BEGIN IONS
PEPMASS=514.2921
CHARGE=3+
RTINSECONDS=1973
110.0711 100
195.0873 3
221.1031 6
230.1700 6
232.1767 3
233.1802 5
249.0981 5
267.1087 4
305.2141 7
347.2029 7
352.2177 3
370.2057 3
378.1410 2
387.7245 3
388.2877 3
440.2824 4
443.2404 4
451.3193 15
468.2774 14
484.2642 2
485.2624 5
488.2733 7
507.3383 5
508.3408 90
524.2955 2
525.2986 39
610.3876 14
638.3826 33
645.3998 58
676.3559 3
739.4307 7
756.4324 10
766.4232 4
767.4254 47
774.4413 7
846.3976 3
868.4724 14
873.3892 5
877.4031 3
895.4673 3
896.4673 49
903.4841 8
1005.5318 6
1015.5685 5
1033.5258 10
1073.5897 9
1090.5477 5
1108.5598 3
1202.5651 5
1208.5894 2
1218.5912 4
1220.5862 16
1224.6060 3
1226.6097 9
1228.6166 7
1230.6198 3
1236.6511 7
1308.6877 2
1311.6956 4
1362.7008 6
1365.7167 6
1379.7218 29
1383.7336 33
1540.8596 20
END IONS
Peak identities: y1 451.3193 | y2 508.3408 | y3 645.3998 | y4 774.4413 | y4²⁺ 387.7245 | y5 903.4841 | y7 1073.5897 | b1 468.2774 | b2 525.2986 | b3 638.3826 | b4 767.4254 | b5 896.4673 | b6 1033.5258 | b7 1090.5477 | y4-H2O 756.4324 | y5-H2O²⁺ 443.2404 | a1 440.2824 | a3 610.3876 | a4 739.4307 | a5 868.4724 | a6 1005.5318 | prec 1540.8596 | int. HG 195.0873 | int. EH-H2O 249.0981 | int. EH 267.1087 | Imm-H 110.0711 | intact tag 305.2141
Shortlist:
* (tmtpro)-YGIEEHGK(tmtpro): 0.99
Molecular formula: C57[13C]14H111N13[15N]4O20
Matched intensity: 72%
Cleavages seen: 7 of 7
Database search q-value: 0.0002
Protein match: Gap junction alpha-1 protein (Gja1, P08050)
Species: Rattus norvegicus

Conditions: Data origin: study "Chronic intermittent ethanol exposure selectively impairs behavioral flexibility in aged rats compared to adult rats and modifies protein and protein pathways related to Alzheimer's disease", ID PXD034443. The sample was taken from Rattus norvegicus. Recorded for this sample: material: hippocampus; time: aged (70 weeks old at start); tmt mix: ethanol gavage and water gavage rats; fraction: 23. Protease used: trypsin. Acquired on Q Exactive HF.